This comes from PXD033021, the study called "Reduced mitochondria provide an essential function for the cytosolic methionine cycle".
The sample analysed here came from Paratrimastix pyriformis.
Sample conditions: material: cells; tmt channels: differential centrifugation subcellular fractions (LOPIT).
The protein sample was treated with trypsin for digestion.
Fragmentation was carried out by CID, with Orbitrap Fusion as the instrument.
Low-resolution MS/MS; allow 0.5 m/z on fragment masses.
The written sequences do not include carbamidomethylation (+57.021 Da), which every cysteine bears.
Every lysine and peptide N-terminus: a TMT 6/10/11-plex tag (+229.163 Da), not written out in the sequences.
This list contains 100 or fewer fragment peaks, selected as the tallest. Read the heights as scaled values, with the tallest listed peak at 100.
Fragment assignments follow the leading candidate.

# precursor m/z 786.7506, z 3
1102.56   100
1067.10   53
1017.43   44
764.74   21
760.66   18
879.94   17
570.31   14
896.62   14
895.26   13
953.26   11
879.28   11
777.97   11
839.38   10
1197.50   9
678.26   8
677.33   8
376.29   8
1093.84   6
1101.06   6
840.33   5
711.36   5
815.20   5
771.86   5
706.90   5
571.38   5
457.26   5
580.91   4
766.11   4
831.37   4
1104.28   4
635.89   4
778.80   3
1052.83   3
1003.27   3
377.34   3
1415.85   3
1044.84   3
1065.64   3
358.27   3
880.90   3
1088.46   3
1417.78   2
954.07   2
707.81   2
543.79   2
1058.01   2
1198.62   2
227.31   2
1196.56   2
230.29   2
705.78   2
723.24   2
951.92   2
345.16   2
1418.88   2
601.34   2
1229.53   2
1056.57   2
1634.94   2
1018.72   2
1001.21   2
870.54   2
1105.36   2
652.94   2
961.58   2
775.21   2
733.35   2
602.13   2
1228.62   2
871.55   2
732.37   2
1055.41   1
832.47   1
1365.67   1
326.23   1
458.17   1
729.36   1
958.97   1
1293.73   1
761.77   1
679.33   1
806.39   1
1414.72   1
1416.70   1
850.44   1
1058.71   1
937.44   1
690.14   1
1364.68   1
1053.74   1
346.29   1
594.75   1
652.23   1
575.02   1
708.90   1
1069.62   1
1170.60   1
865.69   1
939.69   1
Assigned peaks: 831.37 is y7+, 760.66 is y11++, 895.26 is y14++, 358.27 is b1+, 457.26 is b2+, 570.31 is b3+, 839.38 is b6+, 706.90 is b9++, 764.74 is b10++, 815.20 is b11++, 879.94 is b12++, 953.26 is b13++, 1017.43 is b14++, 1102.56 is b16++, 458.17 is b2+ isotope, 571.38 is b3+ isotope, 832.47 is y7+ isotope, 840.33 is b6+ isotope
Peptide: QVLPGDSEKDTEFQVAH
Certainty: secure
PTMs: only the fixed ones
Precursor error: +1.3 ppm
Matched intensity: 51%
Cleavages seen: 11 of 16
Source protein: Translocon-associated protein subunit beta (PAPYR_460, A0ABQ8UXJ0)
Species: Paratrimastix pyriformis
Precursor neutral mass: 2357.230 Da
Peptide ends: one end was not made by the enzyme